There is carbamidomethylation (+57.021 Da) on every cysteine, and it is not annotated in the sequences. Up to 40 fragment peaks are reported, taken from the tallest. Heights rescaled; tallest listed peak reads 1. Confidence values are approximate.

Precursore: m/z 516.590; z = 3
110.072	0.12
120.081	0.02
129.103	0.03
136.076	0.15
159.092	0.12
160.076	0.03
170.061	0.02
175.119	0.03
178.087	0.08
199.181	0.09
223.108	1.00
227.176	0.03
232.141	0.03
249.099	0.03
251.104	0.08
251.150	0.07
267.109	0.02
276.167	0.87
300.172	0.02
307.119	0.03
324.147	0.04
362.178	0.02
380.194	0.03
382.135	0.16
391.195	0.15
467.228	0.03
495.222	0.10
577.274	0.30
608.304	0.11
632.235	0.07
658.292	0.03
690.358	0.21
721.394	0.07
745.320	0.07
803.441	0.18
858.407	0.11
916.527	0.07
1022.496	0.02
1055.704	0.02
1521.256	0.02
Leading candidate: SYDEHILLWDTR 99%
Modified residues: none; Backbone bonds with an ion: 8 of 11; Measured neutral mass: 1546.748 Da; Residues whose order the peaks leave open: S1-Y2, D3-H5
Peak assignments:
175.12  y1 +R
276.17  y2 +T
391.20  y3 +D
577.27  y4 +W
690.36  y5 +L
803.44  y6 +L
916.53  y7 +I
251.10  b2 +SY
632.24  b5 +DEH
745.32  b6 +I
858.41  b7 +L
223.11  a2
199.18  int(IL-CO)
227.18  int(IL)
249.10  int(EH-H2O)
251.15  int(HI)
267.11  int(EH)
300.17  int(LW)
380.19  int(EHI)
382.14  int(DEH)
495.22  int(DEHI)
110.07  H immonium
136.08  Y immonium
159.09  W immonium

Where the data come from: Derived from Homo sapiens. Which fragmentation method? HCD.